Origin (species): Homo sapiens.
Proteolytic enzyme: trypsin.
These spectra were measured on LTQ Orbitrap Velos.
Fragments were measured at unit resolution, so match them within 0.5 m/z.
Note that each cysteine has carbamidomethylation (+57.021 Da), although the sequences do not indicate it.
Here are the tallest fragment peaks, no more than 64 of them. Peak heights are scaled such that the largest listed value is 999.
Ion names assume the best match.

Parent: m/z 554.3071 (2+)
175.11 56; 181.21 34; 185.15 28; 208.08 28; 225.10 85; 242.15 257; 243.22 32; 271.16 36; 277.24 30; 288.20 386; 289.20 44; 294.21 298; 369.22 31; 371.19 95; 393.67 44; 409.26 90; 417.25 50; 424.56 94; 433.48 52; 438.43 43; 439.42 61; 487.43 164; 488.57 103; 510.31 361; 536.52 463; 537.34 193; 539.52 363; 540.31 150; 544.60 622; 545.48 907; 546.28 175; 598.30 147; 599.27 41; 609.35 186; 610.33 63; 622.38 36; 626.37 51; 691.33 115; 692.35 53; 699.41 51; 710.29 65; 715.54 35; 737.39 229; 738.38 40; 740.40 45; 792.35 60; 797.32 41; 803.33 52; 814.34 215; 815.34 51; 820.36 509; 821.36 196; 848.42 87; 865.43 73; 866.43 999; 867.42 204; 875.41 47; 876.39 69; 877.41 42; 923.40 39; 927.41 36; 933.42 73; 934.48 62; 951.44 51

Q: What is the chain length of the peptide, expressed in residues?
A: Number of residues: 9.

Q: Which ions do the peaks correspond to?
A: 866.43 y7, 545.48 p-18^2, 510.31 y4, 294.21 y2, 242.15 b2, 737.39 y6, 814.34 b7, 867.42 y7 isotope, 609.35 y5, 598.30 b5, 371.19 b3, 409.26 y3, 848.42 y7-18, 225.10 b2-17, 610.33 y5 isotope, 699.41 b6, 815.34 b7 isotope, 797.32 b7-17, 599.27 b5 isotope, 738.38 y6 isotope, 927.41 b8, 181.21 y1, 369.22 y6^2, 277.24 y2-17

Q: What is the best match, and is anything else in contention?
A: LQEQVTDLR(+6.02)
Match confidence: 0.99

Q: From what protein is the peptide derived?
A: Nucleoprotein TPR (TPR, P12270), residues 700 to 708.

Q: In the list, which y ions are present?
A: y1, y2, y3, y4, y5, y6 and y7.

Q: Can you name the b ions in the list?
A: b2, b3, b5, b6, b7 and b8.